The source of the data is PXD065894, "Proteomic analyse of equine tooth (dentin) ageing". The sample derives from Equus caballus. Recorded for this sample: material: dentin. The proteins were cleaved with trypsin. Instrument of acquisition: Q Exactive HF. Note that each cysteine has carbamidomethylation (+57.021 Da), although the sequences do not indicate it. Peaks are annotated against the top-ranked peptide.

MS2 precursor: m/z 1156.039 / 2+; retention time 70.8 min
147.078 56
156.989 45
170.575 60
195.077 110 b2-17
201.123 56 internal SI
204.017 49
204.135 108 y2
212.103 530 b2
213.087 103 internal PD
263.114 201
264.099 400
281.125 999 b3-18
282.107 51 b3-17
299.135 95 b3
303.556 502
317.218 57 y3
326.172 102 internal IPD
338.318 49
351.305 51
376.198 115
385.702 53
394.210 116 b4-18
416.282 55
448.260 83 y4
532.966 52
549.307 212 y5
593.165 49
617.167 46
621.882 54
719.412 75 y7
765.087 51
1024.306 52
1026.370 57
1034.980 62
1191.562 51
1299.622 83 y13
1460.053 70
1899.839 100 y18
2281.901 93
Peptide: NPSIPDLCDSGSSFDAVTMLGK (prob. 0.90)
PTMs: only the fixed ones
Chemical formula: C97H155N25O36S2
Explained intensity: 56%
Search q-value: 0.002
Taxon: Equus caballus
Precursor neutral mass: 2310.063 Da
Order not fixed by the main ion series: N1-P2, P5-D9, S10-D15, A16-V17, G21-K22